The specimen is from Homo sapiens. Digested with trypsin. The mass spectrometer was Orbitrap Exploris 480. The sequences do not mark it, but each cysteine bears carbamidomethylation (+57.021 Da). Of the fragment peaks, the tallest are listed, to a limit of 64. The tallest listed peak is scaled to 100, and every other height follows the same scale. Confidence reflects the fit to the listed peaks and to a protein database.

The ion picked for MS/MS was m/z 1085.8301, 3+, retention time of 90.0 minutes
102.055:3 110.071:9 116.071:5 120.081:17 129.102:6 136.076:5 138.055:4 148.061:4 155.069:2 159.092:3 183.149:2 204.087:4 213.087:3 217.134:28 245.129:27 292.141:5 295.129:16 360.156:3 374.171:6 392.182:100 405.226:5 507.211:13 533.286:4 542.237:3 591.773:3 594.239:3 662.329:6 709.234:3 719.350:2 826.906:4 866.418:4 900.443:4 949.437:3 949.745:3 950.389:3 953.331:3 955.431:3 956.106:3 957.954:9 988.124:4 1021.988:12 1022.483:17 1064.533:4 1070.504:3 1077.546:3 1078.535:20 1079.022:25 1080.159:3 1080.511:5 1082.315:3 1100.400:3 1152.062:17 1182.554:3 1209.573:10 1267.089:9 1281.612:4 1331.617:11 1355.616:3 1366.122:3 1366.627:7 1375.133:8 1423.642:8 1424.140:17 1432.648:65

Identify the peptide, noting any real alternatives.
1) PGHLQEGFGCVVTNRFDQLFDDESDPFE: confident

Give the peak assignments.
392.182 [y3]; 1432.648 [b25++]; 217.134 [int PF-CO]; 245.129 [int PF]; 1078.535 [b19++]; 1152.062 [b20++]; 1424.140 [b25-NH3++]; 120.081 [imm(F)]; 1022.483 [b18++ M+1]; 295.129 [y2]; 507.211 [y4]; 1021.988 [b18++]; 1331.617 [b23++]; 1209.573 [b21++]; 957.954 [b17++]; 110.071 [imm(H)]; 1267.089 [b22++]; 1375.133 [b24++]; 1423.642 [b25-H2O++]; 1366.627 [b24-NH3++]; 662.329 [b6]; 374.171 [y3-H2O]; 292.141 [b3]; 405.226 [b4]; 826.906 [b15++]; 148.061 [y1]; 866.418 [b8]; 533.286 [b5]; 900.443 [b16++]; 1281.612 [b12]; 594.239 [y5]; 102.055 [imm(E)]; 1080.159 [precursor-NH3+++]; 1366.122 [b24-H2O++]; 1100.400 [y9]; 591.773 [b11++]; 949.437 [b17-NH3++]; 1182.554 [b11]; 953.331 [y8]; 213.087 [int DP]; 542.237 [b10++]; 360.156 [int DPF]; 719.350 [b7]